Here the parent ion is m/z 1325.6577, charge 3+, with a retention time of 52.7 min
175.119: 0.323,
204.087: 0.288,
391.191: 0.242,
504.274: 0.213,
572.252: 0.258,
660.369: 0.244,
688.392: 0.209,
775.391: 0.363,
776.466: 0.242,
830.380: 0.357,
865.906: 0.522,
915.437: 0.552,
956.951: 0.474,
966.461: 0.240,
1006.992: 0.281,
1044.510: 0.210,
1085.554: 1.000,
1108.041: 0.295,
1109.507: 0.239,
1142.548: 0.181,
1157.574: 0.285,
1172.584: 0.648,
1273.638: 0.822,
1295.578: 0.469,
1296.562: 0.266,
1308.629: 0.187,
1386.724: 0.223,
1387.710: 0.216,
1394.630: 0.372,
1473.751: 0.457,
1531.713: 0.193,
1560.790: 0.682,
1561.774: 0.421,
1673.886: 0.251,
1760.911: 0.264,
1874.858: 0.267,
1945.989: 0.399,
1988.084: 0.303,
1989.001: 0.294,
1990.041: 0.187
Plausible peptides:
#1 ALEEEIESHAADVHQAVTVGQSLSSLTSPAEQGVLSER (99%)
Molecular formula: C167H272N48O64 | Explained intensity: 71% | Cleavages seen: 21 of 37 | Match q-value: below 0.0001 | Measured neutral mass: 3973.951 Da | Residues whose order the peaks leave open: A1-E5, I6-A10, A11-D12, T18-V19, G20-Q21, P29-Q32, G33-V34, S36-E37
Assigned peaks: 175.119 [y1] | 391.191 [y3] | 504.274 [y4] | 572.252 [b5] | 660.369 [y6] | 830.380 [b15^2] | 865.906 [b16^2] | 915.437 [b17^2] | 956.951 [b18-H2O^2] | 1006.992 [b19-NH3^2] | 1085.554 [y10] | 1108.041 [b21^2] | 1109.507 [b10] | 1142.548 [b22-H2O^2] | 1172.584 [y11] | 1273.638 [y12] | 1295.578 [b12] | 1386.724 [y13] | 1394.630 [b13] | 1473.751 [y14] | 1531.713 [b14] | 1560.790 [y15] | 1673.886 [y16] | 1760.911 [y17] | 1945.989 [y19]

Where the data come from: The sample under study is from Bos taurus. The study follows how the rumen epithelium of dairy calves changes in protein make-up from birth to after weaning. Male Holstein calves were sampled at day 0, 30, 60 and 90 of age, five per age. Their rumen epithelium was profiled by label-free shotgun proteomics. Sample details: strain: Holstein; material: rumen epithelium. Digestion: trypsin. The measurements used Q Exactive HF as the mass spectrometer and HCD for fragmentation.